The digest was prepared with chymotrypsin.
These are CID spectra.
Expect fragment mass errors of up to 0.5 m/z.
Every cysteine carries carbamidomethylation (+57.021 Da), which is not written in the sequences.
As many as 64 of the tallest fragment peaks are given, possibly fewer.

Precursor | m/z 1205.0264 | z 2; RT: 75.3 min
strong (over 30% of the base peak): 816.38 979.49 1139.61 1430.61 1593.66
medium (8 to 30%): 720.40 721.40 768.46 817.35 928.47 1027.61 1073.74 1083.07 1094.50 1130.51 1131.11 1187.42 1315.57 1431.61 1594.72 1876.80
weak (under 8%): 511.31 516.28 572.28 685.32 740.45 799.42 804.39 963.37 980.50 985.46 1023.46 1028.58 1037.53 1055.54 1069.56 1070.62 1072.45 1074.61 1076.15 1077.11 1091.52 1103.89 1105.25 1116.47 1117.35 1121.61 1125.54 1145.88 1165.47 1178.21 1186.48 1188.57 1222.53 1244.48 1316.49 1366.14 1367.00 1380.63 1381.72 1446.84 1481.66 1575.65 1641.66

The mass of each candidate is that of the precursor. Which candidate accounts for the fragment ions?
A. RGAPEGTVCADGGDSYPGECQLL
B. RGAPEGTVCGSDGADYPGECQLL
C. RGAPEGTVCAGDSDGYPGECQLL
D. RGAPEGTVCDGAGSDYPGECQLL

Answer: B (RGAPEGTVCGSDGADYPGECQLL). Match counts for b and y ions: 12 for A, 20 for B, 12 for C and 15 for D.

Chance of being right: 0.99
Interpreted peaks: b5 511.31, y4-NH3 516.28, a8 740.45, b8 768.46, y7-NH3 799.42, y7 816.38, y7 iso1 817.35, b9 928.47, y8 979.49, y8 iso1 980.50, b10 985.46, b11-NH3 1055.54, b11 1072.45, b21++ 1083.07, y9 1094.50, b22-H2O++ 1130.51, b22++ 1139.61, y10 1165.47, b12 1187.42, b12 iso1 1188.57, y11 1222.53, b13 1244.48, b14 1315.57, b14 iso1 1316.49, b15 1430.61, b15 iso1 1431.61, y14 1481.66, b16-H2O 1575.65, b16 1593.66, b16 iso1 1594.72, y15 1641.66, b19 1876.80